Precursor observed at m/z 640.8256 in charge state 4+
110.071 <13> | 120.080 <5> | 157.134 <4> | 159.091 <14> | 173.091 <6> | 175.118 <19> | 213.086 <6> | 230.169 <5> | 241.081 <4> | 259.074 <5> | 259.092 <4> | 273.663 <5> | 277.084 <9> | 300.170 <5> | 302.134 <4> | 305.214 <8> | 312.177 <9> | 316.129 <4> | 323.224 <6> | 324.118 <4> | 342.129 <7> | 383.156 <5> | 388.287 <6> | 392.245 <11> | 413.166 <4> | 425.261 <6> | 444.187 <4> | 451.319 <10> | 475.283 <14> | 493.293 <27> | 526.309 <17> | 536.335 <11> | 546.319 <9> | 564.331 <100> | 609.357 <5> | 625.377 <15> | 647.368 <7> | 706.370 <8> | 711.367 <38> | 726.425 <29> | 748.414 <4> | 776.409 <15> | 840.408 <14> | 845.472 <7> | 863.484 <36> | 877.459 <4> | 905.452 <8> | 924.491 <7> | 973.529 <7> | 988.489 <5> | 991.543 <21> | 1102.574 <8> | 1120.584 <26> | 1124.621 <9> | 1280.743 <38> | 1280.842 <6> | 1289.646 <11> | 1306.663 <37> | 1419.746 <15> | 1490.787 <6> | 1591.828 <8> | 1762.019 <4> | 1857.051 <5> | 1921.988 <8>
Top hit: (tmtpro)-STAM(ox)EETAIWEQHTVTLHR
Confidence in the match: 99%
PTMs: a TMTpro tag on the N-terminus and oxidation on M4
Chemical formula: C104[13C]7H175N29[15N]2O36S
Monoisotopic mass: 2559.2712 Da
Bonds covered: 18 of 18
Taxon: Mus musculus
Stretches of unproven order: none
Annotation:
110.071	Imm-H
159.091	Imm-W
173.091	internal TA
175.118	y1
241.081	internal EE-H2O
259.074	internal M(ox)E-H2O
259.092	internal EE
277.084	internal M(ox)E
300.170	internal IW
302.134	internal ETA
305.214	cleaved tag
312.177	y2
316.129	internal WE
392.245	b1
425.261	y3
444.187	internal WEQ
475.283	b2-H2O
493.293	b2
526.309	y4
536.335	a3
546.319	b3-H2O
564.331	b3
625.377	y5
647.368	b4-CH4SO
711.367	b4
726.425	y6
776.409	b5-CH4SO
840.408	b5
845.472	y7-H2O
863.484	y7
905.452	b6-CH4SO
973.529	y8-H2O
991.543	y8
1102.574	y9-H2O
1120.584	y9
1289.646	y10-NH3
1306.663	y10
1419.746	y11
1490.787	y12
1591.828	y13

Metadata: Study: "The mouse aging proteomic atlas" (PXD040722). Species of origin: Mus musculus. Experimental condition: strain: C57BL/6J; genotype: wild type; mixed in run: ages 6, 15, 24 and 30 months. The protease here was trypsin. Mass spectrometer: Orbitrap Fusion Lumos.